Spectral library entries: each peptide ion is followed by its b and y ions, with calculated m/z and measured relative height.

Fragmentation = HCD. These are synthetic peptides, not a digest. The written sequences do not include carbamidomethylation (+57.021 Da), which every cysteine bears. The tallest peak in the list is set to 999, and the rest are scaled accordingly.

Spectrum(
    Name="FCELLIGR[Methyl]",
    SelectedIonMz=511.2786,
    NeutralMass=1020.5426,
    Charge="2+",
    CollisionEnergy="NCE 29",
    mz=[189.1346, 246.1561, 308.1064, 359.2401, 437.1489, 437.7444, 472.3242, 550.2330, 585.4083, 663.3171, 714.4509, 874.4815],
    abundance=[40, 150, 290, 220, 170, 150, 380, 60, 440, 30, 999, 220],
    label=["y1", "y2", "b2", "y3", "b3", "y7++", "y4", "b4", "y5", "b5", "y6", "y7"]
)

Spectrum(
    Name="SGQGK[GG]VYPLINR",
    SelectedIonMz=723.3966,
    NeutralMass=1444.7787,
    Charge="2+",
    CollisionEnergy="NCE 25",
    mz=[175.1190, 273.1194, 289.1619, 330.1408, 402.2459, 558.8298, 572.2787, 587.3406, 612.3828, 651.3699, 671.3471, 679.8806, 775.4461, 834.4105, 874.5145, 1044.5472, 1116.6523, 1157.6313, 1173.6738],
    abundance=[120, 70, 250, 50, 130, 90, 350, 230, 949, 100, 519, 80, 999, 509, 659, 60, 80, 150, 190],
    label=["y1", "b3", "y2", "b4", "y3", "y8++", "b5", "y9++", "y5", "y10++", "b6", "y11++", "y6", "b7", "y7", "b9", "y8", "b10", "y9"]
)

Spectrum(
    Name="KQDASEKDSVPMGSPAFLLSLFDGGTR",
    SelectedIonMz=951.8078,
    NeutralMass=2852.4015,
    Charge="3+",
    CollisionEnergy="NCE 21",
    mz=[175.1190, 257.1608, 333.1881, 372.1878, 390.2096, 505.2365, 544.7646, 593.2910, 652.3049, 658.8112, 659.2995, 687.3219, 697.3774, 730.8380, 740.8934, 765.3890, 769.4041, 779.3643, 787.3945, 814.8829, 834.9243, 852.4210, 883.4507, 888.4171, 902.4214, 944.9591, 965.5051, 976.5009, 989.4534, 1001.5012, 1045.0172, 1078.5891, 1088.5219, 1101.5592, 1175.0934, 1206.0992, 1225.6576, 1232.6068, 1241.6178, 1289.6283, 1296.6947, 1299.1312, 1363.1605, 1393.7474, 1460.6686, 1480.7794, 1537.8009, 1765.8942],
    abundance=[40, 20, 20, 40, 180, 100, 160, 40, 290, 130, 80, 90, 380, 500, 30, 190, 20, 70, 50, 210, 20, 519, 999, 330, 60, 589, 400, 50, 30, 579, 220, 220, 490, 230, 60, 30, 100, 150, 40, 30, 30, 70, 90, 250, 110, 30, 70, 70],
    label=["y1", "b2", "y3", "b3", "y4", "y5", "b10++", "b11++", "y6", "b12++", "b6", "b13++", "y13++", "b14++", "y14++", "y7", "y15++", "b15++", "b7", "b16++", "y16++", "y8", "y17++", "b17++", "b8", "b18++", "y9", "y19++", "b9", "b19++", "b20++", "y10", "b10", "b21++", "b22++", "y23++", "y11", "b23++", "y24++", "b25++", "y12", "y25++", "y26++", "y13", "b14", "y14", "y15", "y17"]
)

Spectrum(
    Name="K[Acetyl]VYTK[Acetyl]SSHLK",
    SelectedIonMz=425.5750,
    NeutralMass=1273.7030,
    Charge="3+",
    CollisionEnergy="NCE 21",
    mz=[147.1128, 260.1969, 270.1812, 286.1635, 371.2163, 396.2185, 421.7402, 433.2445, 484.2878, 503.2718, 534.2922, 552.8060, 564.8060, 571.3198, 741.4254],
    abundance=[160, 40, 200, 50, 110, 30, 100, 50, 110, 999, 30, 230, 100, 350, 60],
    label=["y1", "y2", "b2", "y5++", "y6++", "b6++", "y7++", "b3", "y4", "y8++", "b4", "y9++", "b9++", "y5", "y6"]
)

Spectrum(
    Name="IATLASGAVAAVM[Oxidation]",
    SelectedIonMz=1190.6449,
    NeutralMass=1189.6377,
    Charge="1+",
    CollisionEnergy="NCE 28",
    mz=[166.0532, 185.1284, 265.1216, 286.1761, 336.1588, 399.2602, 407.1959, 470.2973, 506.2643, 557.3293, 577.3014, 614.3508, 634.3229, 685.3879, 721.3549, 784.4564, 792.3920, 855.4935, 905.4761, 926.5306, 1025.5990],
    abundance=[180, 20, 350, 150, 250, 80, 330, 240, 270, 80, 90, 260, 130, 999, 140, 779, 70, 709, 20, 509, 160],
    label=["y1", "b2", "y2", "b3", "y3", "b4", "y4", "b5", "y5", "b6", "y6", "b7", "y7", "b8", "y8", "b9", "y9", "b10", "y10", "b11", "b12"]
)

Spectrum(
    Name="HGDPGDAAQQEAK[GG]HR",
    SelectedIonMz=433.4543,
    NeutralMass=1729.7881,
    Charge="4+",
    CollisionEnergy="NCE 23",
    mz=[175.1190, 195.0876, 204.0873, 232.5981, 290.1115, 310.1146, 312.1779, 325.6301, 337.5091, 361.1486, 361.1881, 377.7014, 384.8671, 407.1674, 423.2094, 441.7307, 464.1888, 474.5675, 505.7599, 541.2785, 554.3157, 576.7971, 579.2158, 625.3528, 634.3105, 650.2529, 662.8213, 721.2900, 754.3954, 882.4540],
    abundance=[30, 20, 40, 120, 100, 350, 50, 90, 30, 20, 90, 30, 170, 50, 30, 230, 360, 50, 549, 999, 40, 539, 679, 50, 360, 330, 30, 50, 40, 40],
    label=["y1", "b2", "b4++", "b5++", "b6++", "b3", "y2", "b7++", "y7+++", "b8++", "y8+++", "y5++", "y9+++", "b4", "y10+++", "y6++", "b5", "y12+++", "y7++", "y8++", "y3", "y9++", "b6", "y4", "y10++", "b7", "y11++", "b8", "y5", "y6"]
)

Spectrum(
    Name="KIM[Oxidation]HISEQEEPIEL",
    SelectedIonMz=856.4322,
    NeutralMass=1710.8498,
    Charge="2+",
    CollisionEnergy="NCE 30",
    mz=[132.1019, 242.1863, 261.1445, 374.2286, 389.2217, 428.2233, 471.2813, 492.2526, 526.2806, 556.7739, 600.3239, 621.2952, 639.3647, 669.8215, 726.3636, 790.8849, 855.4393, 983.4979, 1112.5405, 1241.5830, 1451.7198],
    abundance=[40, 20, 160, 60, 60, 10, 959, 130, 110, 390, 50, 769, 370, 999, 350, 220, 140, 180, 200, 749, 30],
    label=["y1", "b2", "y2", "y3", "b3", "b7++", "y4", "b8++", "b4", "b9++", "y5", "b10++", "b5", "b11++", "b12++", "b13++", "b7", "b8", "b9", "b10", "b12"]
)

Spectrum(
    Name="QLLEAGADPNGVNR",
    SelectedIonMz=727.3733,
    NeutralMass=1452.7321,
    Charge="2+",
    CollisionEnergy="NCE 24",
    mz=[175.1190, 242.1499, 289.1619, 355.2340, 388.2303, 445.2518, 484.2766, 485.7387, 550.2599, 555.3137, 559.2947, 606.8020, 612.3351, 656.3475, 663.3441, 683.3723, 771.3744, 798.3992, 842.4115, 899.4330, 970.4701, 1099.5127, 1165.5848, 1212.5967],
    abundance=[30, 430, 140, 340, 10, 50, 200, 70, 60, 170, 20, 110, 40, 999, 20, 70, 390, 140, 190, 899, 619, 440, 20, 370],
    label=["y1", "b2", "y2", "b3", "y3", "y4", "b4", "y10++", "y11++", "b5", "y5", "y12++", "b6", "y6", "y13++", "b7", "y7", "b8", "y8", "y9", "y10", "y11", "b12", "y12"]
)

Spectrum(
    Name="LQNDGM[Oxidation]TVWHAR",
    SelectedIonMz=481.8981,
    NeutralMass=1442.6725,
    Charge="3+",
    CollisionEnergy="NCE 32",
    mz=[175.1190, 192.1111, 242.1499, 246.1561, 285.1508, 334.6850, 356.1928, 383.2150, 385.2088, 458.7265, 471.2198, 487.2373, 528.2413, 544.7507, 569.2943, 601.7722, 665.8015, 668.3627, 675.2767, 769.4104, 916.4458, 973.4672, 1088.4941],
    abundance=[160, 20, 230, 230, 70, 20, 10, 440, 50, 30, 10, 130, 30, 90, 999, 110, 20, 230, 10, 300, 30, 50, 20],
    label=["y1", "y3++", "b2", "y2", "y4++", "y5++", "b3", "y3", "y6++", "y7++", "b4", "y8++", "b5", "y9++", "y4", "y10++", "y11++", "y5", "b6", "y6", "y7", "y8", "y9"]
)

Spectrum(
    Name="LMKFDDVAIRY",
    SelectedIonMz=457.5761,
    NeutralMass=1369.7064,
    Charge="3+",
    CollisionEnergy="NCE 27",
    mz=[182.0812, 245.1318, 261.6554, 311.1896, 318.1647, 338.1823, 375.6782, 425.2124, 451.2664, 520.2952, 522.3035, 563.7982, 621.3719, 629.3184, 635.3221, 736.3988, 750.3491, 849.4175, 851.4258, 998.4942],
    abundance=[30, 30, 60, 10, 10, 80, 100, 20, 360, 30, 999, 250, 100, 260, 30, 50, 400, 70, 80, 200],
    label=["y1", "b2", "y4++", "y5++", "b5++", "y2", "b6++", "b7++", "y3", "b4", "y4", "y9++", "y5", "y10++", "b5", "y6", "b6", "b7", "y7", "y8"]
)

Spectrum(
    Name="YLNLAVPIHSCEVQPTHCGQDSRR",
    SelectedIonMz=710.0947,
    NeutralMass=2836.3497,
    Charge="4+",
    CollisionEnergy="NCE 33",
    mz=[175.1190, 209.6297, 277.1547, 391.1976, 418.2521, 439.6985, 504.2816, 508.2280, 575.3188, 607.2782, 651.9516, 671.3075, 689.6463, 718.3591, 720.8417, 721.9972, 755.0200, 778.6990, 785.3630, 816.3937, 854.4081, 865.3783, 908.8943, 977.4238, 1033.9658, 1082.4922, 1132.0264, 1167.5449, 1213.5491],
    abundance=[220, 20, 330, 300, 150, 20, 30, 20, 20, 130, 519, 40, 20, 30, 80, 629, 160, 70, 50, 30, 30, 150, 470, 310, 100, 999, 70, 100, 20],
    label=["y1", "y3++", "b2", "b3", "y3", "y7++", "b4", "y8++", "b5", "y10++", "y16+++", "y11++", "y17+++", "y6", "y12++", "y18+++", "y19+++", "y20+++", "y13++", "y21+++", "y22+++", "y14++", "y15++", "y16++", "y17++", "y18++", "y19++", "y20++", "y10"]
)

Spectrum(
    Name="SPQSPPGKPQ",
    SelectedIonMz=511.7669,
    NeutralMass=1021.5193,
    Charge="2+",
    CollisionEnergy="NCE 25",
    mz=[147.0764, 185.0921, 244.1292, 312.1792, 313.1506, 400.1827, 419.7245, 468.2509, 526.2984, 623.3511, 710.3832, 779.4046, 838.4418],
    abundance=[80, 120, 380, 100, 70, 500, 60, 150, 150, 999, 360, 170, 70],
    label=["y1", "b2", "y2", "y6++", "b3", "b4", "y8++", "y9++", "y5", "y6", "y7", "b8", "y8"]
)